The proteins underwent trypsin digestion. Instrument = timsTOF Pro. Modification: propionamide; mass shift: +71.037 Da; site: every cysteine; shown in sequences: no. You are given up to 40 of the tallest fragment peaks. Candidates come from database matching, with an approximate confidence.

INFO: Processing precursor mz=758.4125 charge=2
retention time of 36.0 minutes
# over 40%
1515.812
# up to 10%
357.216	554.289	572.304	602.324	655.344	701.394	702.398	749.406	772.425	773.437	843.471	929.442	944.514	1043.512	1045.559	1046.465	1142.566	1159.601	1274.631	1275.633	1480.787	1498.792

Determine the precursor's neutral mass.
Neutral mass = 2 × (m/z − 1.00728) = 1514.810 Da.

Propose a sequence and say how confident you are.
KLDNTTAAVQELGR
Reliability: 99%

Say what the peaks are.
357.22 b_3
554.29 b_5-H2O
572.30 b_5
602.32 y_5
655.34 b_6-H2O
701.39 y_6
749.41 precursor-H2O++
772.43 y_7
843.47 y_8
944.51 y_9
1045.56 y_10
1142.57 y_11-NH3
1159.60 y_11
1274.63 y_12
1515.81 precursor

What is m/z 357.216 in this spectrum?
m/z 357.216 is b_3: the first 3 residues (KLD), charge 1+.

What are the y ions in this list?
y5, y6, y7, y8, y9, y10, y11 and y12.

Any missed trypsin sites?
Cleavage did not occur after K1; the total is 1.

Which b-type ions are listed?
b3 and b5.